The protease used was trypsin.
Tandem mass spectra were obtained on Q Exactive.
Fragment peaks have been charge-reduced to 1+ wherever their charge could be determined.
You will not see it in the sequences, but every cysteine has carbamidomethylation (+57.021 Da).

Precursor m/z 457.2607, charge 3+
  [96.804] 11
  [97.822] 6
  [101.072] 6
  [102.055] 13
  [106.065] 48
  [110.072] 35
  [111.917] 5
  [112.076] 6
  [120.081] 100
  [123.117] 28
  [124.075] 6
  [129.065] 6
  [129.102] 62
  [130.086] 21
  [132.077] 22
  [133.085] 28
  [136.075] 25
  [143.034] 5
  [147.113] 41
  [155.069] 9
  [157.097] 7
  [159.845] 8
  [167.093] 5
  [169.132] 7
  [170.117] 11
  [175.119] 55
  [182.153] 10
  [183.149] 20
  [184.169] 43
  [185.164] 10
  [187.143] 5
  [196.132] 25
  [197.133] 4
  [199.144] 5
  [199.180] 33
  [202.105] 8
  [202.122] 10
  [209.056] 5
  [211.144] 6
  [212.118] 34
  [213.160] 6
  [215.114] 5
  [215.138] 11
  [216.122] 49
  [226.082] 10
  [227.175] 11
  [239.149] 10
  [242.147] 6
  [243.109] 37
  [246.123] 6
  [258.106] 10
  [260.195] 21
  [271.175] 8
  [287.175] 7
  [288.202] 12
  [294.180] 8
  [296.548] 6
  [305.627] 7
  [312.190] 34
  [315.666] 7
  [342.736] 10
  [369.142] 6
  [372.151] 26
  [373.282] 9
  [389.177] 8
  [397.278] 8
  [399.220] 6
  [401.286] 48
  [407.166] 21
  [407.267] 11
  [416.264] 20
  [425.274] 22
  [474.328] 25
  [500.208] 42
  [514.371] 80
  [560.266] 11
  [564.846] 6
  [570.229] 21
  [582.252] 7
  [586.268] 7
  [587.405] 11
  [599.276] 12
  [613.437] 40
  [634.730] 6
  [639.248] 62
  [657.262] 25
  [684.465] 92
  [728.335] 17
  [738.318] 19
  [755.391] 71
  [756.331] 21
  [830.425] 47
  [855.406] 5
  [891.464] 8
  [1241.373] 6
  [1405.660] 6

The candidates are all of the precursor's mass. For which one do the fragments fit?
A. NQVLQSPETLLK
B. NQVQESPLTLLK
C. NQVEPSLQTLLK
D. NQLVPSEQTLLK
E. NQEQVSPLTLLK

E fits best.

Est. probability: 0.99
Assigned peaks:
immonium Q 101.07
immonium E 102.06
y1-18 129.10
y1-17 130.09
y1 147.11
y3(2+) 187.14
a2 215.11
b2-17 226.08
b2 243.11
y2 260.20
y6(2+) 342.74
b3 372.15
y3 373.28
y4 474.33
b4 500.21
b5-17 582.25
y5 587.41
b5 599.28
y6 684.47